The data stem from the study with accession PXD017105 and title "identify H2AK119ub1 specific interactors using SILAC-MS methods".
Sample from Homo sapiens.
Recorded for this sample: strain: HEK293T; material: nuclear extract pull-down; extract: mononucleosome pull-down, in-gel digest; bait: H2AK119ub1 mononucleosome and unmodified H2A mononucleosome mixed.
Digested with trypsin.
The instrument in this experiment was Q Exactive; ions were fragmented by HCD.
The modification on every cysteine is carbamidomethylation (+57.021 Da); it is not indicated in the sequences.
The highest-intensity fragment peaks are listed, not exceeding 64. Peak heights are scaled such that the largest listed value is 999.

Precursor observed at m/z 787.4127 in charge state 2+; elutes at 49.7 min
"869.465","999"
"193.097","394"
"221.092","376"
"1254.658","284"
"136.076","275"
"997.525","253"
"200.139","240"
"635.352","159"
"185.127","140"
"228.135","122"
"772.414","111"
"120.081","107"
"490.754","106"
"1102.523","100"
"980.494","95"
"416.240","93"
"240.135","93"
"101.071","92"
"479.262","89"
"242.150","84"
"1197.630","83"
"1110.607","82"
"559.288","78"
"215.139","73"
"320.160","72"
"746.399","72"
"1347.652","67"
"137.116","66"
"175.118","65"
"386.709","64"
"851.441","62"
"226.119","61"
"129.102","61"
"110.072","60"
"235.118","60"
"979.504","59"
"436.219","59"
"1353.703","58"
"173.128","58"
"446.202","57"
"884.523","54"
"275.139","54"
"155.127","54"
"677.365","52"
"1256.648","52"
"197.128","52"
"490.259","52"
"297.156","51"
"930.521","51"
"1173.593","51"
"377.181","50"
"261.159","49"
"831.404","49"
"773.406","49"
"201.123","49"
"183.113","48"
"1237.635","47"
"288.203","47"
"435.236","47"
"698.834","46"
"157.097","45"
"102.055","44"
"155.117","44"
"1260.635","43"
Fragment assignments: 185.127 (y1 +R[+10.0083]), 479.262 (y3 +FF), 635.352 (y5 +GV), 772.414 (y6 +H), 869.465 (y7 +P), 435.236 (y7++), 997.525 (y8 +Q), 1110.607 (y9 +I), 1197.630 (y10 +S), 1254.658 (y11 +G), 677.365 (y12++ +V), 221.092 (b2 +GY), 320.160 (b3 +V), 377.181 (b4 +G), 980.494 (y8-NH3), 490.754 (y8-NH3++), 1237.635 (y11-NH3), 446.202 (b5-H2O), 559.288 (b6-H2O), 193.097 (a2), 129.102 (int(VG-CO)), 157.097 (int(VG)), 173.128 (int(SI-CO)), 183.113 (int(SI-H2O)), 201.123 (int(SI)), 226.119 (int(QP)), 235.118 (int(PH)), 242.150 (int(IQ)), 101.071 (imm(Q)), 110.072 (imm(H)), 120.081 (imm(F)), 136.076 (imm(Y))
Best match: GYVGSIQPHGVFFR[+10.0083], very strong, 99%
Modified residues: a heavy SILAC label on R14; Molecular formula: C68[13C]6H106N16[15N]4O18; Theoretical neutral mass: 1572.8077 Da; Error: +2.0 ppm; Bond coverage: 10 of 13; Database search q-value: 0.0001; Measured neutral mass: 1572.811 Da